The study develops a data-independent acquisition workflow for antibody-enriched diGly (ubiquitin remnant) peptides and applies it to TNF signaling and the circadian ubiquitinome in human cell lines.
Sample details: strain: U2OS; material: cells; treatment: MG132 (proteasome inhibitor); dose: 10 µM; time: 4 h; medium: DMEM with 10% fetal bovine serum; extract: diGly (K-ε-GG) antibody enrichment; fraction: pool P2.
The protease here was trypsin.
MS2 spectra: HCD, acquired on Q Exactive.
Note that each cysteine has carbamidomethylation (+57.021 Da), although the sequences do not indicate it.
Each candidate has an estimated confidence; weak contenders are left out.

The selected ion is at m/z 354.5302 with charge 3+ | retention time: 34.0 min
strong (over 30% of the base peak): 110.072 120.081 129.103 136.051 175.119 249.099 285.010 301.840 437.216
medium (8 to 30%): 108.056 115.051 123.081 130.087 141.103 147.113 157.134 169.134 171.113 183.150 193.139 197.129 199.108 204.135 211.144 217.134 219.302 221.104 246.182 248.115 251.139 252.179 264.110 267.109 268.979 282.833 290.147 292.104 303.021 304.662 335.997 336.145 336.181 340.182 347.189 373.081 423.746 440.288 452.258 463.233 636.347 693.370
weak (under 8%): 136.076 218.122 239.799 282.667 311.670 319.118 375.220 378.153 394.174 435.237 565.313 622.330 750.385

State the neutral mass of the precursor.
A neutral mass of 1060.569 Da follows from (m/z − 1.00728) × 3.

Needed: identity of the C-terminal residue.
R, arginine.

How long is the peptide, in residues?
It has 8 residues.

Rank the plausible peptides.
#1 TPLAK[GG]FDR	near certain

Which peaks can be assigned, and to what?
  175.119 y1
  290.147 y2
  437.216 y3
  340.182 y4++
  750.385 y5
  199.108 b2
  171.113 a2
  120.081 Imm-F

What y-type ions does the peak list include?
y1, y2, y3, y4 and y5.

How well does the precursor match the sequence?
The deviation from the calculated m/z of 354.5295 is +2.1 ppm.